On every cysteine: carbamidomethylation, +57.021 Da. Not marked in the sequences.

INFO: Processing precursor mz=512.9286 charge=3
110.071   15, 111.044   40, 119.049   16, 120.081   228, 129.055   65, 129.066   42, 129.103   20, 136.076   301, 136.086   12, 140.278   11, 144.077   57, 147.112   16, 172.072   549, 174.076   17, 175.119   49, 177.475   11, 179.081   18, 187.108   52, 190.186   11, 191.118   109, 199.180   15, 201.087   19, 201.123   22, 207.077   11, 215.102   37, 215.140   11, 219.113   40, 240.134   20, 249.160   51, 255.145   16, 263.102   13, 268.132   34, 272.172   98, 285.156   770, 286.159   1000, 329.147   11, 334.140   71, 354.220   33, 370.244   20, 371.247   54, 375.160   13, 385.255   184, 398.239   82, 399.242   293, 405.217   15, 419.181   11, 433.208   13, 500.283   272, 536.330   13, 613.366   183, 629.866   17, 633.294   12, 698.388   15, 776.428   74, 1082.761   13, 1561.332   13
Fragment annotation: y1 at 175.119 | y2 at 272.172 | y3 at 385.255 | y4 at 500.283 | y5 at 613.366 | y6 at 776.428 | b2 at 219.113 | b3 at 334.140 | b4 at 433.208 | b6 at 633.294 | y2-NH3 at 255.145 | a2 at 191.118 | internal AEQ at 329.147 | imm(F) at 120.081 | imm(Y) at 136.076
Putative IDs:
1. AFDVAEQYLDIPR | 99%
PTMs: none
Formula: C70H105N17O22
Calculated mass: 1535.7620 Da
Precursor mass error: +1.3 ppm
Intensity explained: 32%
Source protein: Alpha actinin (NEMVEDRAFT_v1g206855, A7S4X0)
Measured neutral mass: 1535.764 Da
Residues whose order the peaks leave open: A1-F2, A5-E6

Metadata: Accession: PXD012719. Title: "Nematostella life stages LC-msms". The sample was sourced from Nematostella vectensis. Peptides were produced with trypsin as the protease. Spectrometer: Q Exactive. Where isotope peaks gave a fragment's charge, it was converted to its singly charged m/z.